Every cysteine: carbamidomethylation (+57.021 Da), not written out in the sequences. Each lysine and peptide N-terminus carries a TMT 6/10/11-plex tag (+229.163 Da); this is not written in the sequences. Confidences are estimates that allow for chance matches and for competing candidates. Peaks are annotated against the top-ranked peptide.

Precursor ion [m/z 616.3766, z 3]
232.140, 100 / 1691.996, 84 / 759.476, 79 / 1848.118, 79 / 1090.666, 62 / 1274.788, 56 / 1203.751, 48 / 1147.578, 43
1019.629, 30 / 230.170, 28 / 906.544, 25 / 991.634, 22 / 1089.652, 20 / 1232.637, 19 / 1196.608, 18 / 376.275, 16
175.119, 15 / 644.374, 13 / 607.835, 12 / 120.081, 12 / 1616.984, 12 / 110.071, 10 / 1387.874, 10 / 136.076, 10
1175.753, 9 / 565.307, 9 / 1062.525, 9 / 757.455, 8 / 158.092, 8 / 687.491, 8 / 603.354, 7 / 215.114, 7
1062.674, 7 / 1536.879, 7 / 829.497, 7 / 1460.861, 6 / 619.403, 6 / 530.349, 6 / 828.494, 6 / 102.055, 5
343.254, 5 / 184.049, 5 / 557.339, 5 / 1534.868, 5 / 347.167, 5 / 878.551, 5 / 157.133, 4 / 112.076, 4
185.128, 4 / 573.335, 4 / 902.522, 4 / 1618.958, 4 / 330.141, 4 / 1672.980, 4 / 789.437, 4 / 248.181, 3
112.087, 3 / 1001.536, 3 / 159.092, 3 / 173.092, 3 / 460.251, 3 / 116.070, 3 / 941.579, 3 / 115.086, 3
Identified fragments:
112.09 → imm R-NH3
120.08 → imm F
157.13 → internal LA-CO
158.09 → y1-NH3+
175.12 → y1+
185.13 → internal LA
215.11 → y2-NH3+
230.17 → whole tag
232.14 → y2+
330.14 → y3-NH3+
347.17 → y3+
460.25 → y4+
573.34 → y5+
644.37 → y6+
757.46 → y7+
759.48 → b3+
828.49 → y8+
878.55 → a4+
906.54 → b4+
941.58 → y9+
991.63 → a5+
1019.63 → b5+
1062.67 → a6+
1090.67 → b6+
1175.75 → a7+
1203.75 → b7+
1274.79 → b8+
1387.87 → b9+
Likeliest peptide: GKDFLALALLDGR - 99%
PTMs: only the fixed ones | Monoisotopic mass: 1846.1082 Da | Mass error: -0.1 ppm | Cleavages seen: 10 of 12 | Neutral mass: 1846.108 Da | Order taken from the database: G1-D3

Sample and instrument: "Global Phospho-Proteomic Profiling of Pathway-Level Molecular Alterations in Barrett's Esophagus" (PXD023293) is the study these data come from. Taxonomy: Homo sapiens. Recorded for this sample: material: esophageal biopsy; multiplexed: Barrett's esophagus, paired adjacent normal and non-Barrett's control biopsies. Enzyme: trypsin. These spectra were measured on Q Exactive HF-X. Fragment peaks have been charge-reduced to 1+ wherever their charge could be determined.